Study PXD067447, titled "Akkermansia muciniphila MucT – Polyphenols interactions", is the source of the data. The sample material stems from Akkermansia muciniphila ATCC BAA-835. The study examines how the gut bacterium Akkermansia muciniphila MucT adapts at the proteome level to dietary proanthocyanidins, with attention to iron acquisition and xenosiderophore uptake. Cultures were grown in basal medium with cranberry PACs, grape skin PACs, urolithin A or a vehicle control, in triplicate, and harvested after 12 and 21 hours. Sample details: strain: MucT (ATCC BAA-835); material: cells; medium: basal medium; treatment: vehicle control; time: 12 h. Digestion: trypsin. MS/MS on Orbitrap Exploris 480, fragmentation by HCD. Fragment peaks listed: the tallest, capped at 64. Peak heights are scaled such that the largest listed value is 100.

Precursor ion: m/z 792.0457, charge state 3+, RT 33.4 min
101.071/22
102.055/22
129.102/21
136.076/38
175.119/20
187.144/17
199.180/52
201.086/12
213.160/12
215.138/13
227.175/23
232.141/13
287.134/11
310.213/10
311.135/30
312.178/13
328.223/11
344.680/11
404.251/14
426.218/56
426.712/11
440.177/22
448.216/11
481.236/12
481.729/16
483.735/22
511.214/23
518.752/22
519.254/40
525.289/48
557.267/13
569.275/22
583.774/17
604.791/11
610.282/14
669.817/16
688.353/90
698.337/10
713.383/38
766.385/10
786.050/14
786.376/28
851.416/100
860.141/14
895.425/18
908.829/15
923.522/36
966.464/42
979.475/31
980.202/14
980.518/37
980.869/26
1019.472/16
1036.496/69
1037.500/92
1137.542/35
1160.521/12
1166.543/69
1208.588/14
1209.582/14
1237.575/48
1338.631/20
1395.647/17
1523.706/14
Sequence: [Gln->pyro-Glu]-QAQEAVREAAEATGQYYVNHR [99%]
Elemental formula: C101H152N32O35 | Monoisotopic mass: 2373.1098 Da | Precursor error: +2.3 ppm | Backbone bonds with an ion: 18 of 20 | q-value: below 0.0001 | Protein match: Small ribosomal subunit protein uS2 (rpsB, B2UPX6) | Protein's organism: Akkermansia muciniphila | Order taken from the database: Q1-Q3
Assigned peaks:
y1: 175.119
y2: 312.178
y3: 426.218
y4: 525.289
y5: 688.353
y5++: 344.680
y6: 851.416
y7: 979.475
y8: 1036.496
y8++: 518.752
y9: 1137.542
y9++: 569.275
y10: 1208.588
y10++: 604.791
b3: 311.135
b4: 440.177
b5: 511.214
b6: 610.282
b7: 766.385
b8: 895.425
b8++: 448.216
b9: 966.464
b9++: 483.735
b10: 1037.500
b10++: 519.254
b11: 1166.543
b11++: 583.774
b12: 1237.575
b13: 1338.631
b13++: 669.817
b14: 1395.647
b15: 1523.706
y7-NH3++: 481.729
a12: 1209.582
int. EA: 201.086
int. TGQ: 287.134
imm. Q: 101.071
imm. E: 102.055
imm. Y: 136.076
Likely also present: IITLFGGLDQKGMPTNKLVSKPLPPDLGSK (4+), giving b2 227.175, b3 328.223, y4 404.251, y7 713.383, y9 923.522